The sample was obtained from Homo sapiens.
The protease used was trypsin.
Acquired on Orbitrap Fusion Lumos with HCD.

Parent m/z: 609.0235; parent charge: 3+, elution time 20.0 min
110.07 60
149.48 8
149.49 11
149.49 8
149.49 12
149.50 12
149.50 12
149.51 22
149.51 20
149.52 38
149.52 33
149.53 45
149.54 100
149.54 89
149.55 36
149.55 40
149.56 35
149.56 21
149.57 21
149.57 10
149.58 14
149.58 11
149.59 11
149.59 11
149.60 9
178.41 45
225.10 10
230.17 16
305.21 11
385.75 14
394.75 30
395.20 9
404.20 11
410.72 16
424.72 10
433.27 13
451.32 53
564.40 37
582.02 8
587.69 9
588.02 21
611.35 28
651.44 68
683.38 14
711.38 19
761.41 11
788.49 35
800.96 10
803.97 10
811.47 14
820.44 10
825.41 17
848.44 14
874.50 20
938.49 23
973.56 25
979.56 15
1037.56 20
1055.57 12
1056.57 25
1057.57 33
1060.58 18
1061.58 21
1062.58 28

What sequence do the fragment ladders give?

A precursor at m/z 609.0235 with charge 3+ means a neutral mass of 1824.049 Da.

For the y series, read from the C-terminus and start from water plus a proton (19.018):
y1 451.32: +432.30 = K(+304.21)
y2 564.40: +113.08 = L/I
y3 651.44: +87.04 = S
y4 788.49: +137.05 = H
Beyond the last y ion, up to the whole peptide (MH+): 1036.57 = a gap of unknown composition

From the N-terminus, the b series, with one proton (1.007) as its origin:
b1 433.27: +432.26 = Q with the terminal +304.21
b? 825.41: +392.14 = a gap of unknown composition
b? 938.49: +113.08 = L/I
b? 1037.56: +99.07 = V

These steps get as far as (+304.21)-Q<gap 392.14>LVHSLK(+304.21), leaving the gaps open. Leu and Ile weigh the same, so both are written L.

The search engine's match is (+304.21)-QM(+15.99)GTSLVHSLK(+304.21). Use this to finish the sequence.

Gap 392.14 -> M(+15.99)GTS (392.137)
Calculated mass 1824.042 Da; observed 1824.049 Da.

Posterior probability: 0.99
Peaks accounted for: 110.07 imm H, 305.21 cleaved tag, 385.75 y4-H2O(2+), 394.75 y4(2+), 433.27 b1, 451.32 y1, 564.40 y2, 587.69 parent-CH4SO(3+), 651.44 y3, 761.41 b5-CH4SO, 788.49 y4, 825.41 b5, 874.50 b6-CH4SO, 938.49 b6, 973.56 b7-CH4SO, 1037.56 b7
Probably mixed in: (+304.21)-YGWHPATVC(+57.02)K(+304.21) (3+, m/z 609.67): 611.35 y2, 711.38 b3, 811.47 y4, 848.44 b4, 979.56 y6